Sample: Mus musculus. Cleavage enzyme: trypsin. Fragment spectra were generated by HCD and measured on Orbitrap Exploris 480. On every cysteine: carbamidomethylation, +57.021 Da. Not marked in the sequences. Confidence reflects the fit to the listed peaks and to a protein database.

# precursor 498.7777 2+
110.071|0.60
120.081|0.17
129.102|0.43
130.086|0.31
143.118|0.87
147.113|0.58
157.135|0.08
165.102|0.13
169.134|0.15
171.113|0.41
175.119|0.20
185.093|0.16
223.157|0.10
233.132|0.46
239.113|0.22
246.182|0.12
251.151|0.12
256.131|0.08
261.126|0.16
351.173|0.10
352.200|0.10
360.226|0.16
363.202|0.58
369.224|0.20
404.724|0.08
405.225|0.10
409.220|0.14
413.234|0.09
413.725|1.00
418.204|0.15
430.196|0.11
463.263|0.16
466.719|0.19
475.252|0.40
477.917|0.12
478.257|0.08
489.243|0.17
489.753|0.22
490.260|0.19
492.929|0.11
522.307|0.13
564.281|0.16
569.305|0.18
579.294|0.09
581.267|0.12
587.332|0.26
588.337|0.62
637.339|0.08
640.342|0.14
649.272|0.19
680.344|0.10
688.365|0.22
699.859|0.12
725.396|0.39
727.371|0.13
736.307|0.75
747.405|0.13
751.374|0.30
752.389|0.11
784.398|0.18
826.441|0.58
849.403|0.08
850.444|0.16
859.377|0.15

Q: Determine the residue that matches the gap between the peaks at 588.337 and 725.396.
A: The gap amounts to 137.059; the matching residue is histidine (H) at residue mass 137.059.

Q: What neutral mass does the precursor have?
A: Neutral mass: 995.541 Da; formula: (m/z − 1.00728) × 2.

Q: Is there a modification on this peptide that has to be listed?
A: Yes, specifically deamidation on N6.

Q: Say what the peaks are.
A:
110.071,immonium H
129.102,y1-H2O
130.086,y1-NH3
143.118,a2
147.113,y1
171.113,b2
223.157,HL-CO internal
239.113,TH internal
246.182,y2
251.151,HL internal
352.200,THL internal
360.226,y3
363.202,y6^2
404.724,y7-H2O^2
409.220,b4
413.725,y7^2
463.263,y8^2
475.252,y4
490.260,precursor-NH3^2
522.307,b5
588.337,y5
725.396,y6
751.374,b7
826.441,y7
850.444,b8

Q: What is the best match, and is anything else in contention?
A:
  AVTHLN(+0.98)NVK (0.98)